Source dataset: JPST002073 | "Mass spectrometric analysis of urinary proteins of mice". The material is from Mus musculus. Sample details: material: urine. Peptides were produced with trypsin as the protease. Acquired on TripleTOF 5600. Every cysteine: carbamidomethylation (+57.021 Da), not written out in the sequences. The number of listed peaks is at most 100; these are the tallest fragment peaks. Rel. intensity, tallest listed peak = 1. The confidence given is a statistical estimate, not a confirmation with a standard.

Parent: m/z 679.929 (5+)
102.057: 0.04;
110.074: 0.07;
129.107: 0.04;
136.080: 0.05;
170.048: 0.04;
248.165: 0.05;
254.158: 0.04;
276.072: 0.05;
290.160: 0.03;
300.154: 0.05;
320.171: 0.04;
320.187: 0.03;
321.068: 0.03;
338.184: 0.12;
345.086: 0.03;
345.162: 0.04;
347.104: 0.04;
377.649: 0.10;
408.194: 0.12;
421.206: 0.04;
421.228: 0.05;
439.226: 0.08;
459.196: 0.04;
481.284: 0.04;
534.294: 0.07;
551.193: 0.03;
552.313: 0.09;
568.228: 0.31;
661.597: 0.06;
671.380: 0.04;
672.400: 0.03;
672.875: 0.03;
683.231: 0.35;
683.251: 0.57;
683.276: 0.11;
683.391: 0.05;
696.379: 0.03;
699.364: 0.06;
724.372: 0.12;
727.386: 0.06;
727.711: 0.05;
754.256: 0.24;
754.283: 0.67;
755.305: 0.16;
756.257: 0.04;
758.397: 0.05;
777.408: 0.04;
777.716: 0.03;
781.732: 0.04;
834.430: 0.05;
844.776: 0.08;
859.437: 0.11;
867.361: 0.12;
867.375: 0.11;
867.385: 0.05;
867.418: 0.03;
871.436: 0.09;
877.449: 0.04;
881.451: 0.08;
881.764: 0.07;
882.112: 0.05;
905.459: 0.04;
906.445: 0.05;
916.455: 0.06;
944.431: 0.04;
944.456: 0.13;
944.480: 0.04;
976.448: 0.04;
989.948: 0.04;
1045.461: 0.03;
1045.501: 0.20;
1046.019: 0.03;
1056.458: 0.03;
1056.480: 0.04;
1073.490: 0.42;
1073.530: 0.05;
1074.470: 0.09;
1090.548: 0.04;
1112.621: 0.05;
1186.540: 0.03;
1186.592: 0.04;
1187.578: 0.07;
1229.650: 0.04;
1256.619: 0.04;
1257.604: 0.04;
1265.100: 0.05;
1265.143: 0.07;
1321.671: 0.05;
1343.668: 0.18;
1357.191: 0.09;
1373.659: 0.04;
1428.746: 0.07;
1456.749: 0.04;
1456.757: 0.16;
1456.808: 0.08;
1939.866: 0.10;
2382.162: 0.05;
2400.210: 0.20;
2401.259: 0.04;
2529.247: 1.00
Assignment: SLHTLFGDKLCAIPNLRENYGELADCCTK (confidence 99%)
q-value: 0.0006; Taxon: Mus musculus; Neutral mass: 3394.609 Da
Fragment annotation:
ion	m/z
H immonium	110.074
y2	248.165
internal GEL	300.154
b3-18	320.171
internal CC	321.068
b3	338.184
internal ADC	347.104
y6^2	377.649
y3	408.194
b4	439.226
b5-18	534.294
y4-17	551.193
b5	552.313
y4	568.228
y5	683.251
internal PNLREN	724.372
b19^3	727.386
y6	754.283
b14^2	777.408
b20^3	781.732
b15^2	834.430
y7	867.375
b8	871.436
b23^3	881.451
b19^2	1090.548
b10	1112.621
b22-17^2	1256.619
b22^2	1265.143
b23^2	1321.671
b12	1343.668
b24^2	1357.191
b13	1456.757
y16	1939.866
b21-18	2382.162
b21	2400.210
b22	2529.247